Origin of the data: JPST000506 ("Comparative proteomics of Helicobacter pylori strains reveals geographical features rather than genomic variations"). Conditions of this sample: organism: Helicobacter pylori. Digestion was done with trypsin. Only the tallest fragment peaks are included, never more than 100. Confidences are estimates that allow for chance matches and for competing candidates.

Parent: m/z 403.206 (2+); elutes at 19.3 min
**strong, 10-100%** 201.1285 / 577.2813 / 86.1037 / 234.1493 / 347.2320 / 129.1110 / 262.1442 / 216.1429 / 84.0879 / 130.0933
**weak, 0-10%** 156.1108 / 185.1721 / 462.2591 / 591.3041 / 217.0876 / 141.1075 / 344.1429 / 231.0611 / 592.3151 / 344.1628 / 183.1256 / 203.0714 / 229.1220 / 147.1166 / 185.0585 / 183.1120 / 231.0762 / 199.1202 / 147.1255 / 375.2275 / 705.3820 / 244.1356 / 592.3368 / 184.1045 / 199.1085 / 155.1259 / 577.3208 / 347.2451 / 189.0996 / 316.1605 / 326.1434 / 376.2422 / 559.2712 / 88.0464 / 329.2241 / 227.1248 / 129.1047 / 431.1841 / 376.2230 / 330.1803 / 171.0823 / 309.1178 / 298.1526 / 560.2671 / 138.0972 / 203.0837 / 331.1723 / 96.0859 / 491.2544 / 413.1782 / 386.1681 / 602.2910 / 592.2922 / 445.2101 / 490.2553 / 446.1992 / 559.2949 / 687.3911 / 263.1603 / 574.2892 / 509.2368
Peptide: DIDDLSK
Conf.: good
Mods: none
Elemental formula: C33H56N8O15
Monoisotopic mass: 804.3865 Da
Intensity explained: 46%
Cleavages seen: 5 of 6
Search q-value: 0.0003
Precursor neutral mass: 804.397 Da
Order not shown by the fragments: D1-I2
Peak identities:
m/z 201.1285: a2+
m/z 577.2813: y5+
m/z 234.1493: y2+
m/z 347.2320: y3+
m/z 462.2591: y4+
m/z 344.1429: b3+
m/z 229.1220: b2+
m/z 147.1166: y1+
m/z 326.1434: b3-H2O+
m/z 559.2712: y5-H2O+
m/z 329.2241: y3-H2O+
m/z 129.1047: y1-H2O+
m/z 431.1841: int DDLS
m/z 560.2671: y5-NH3+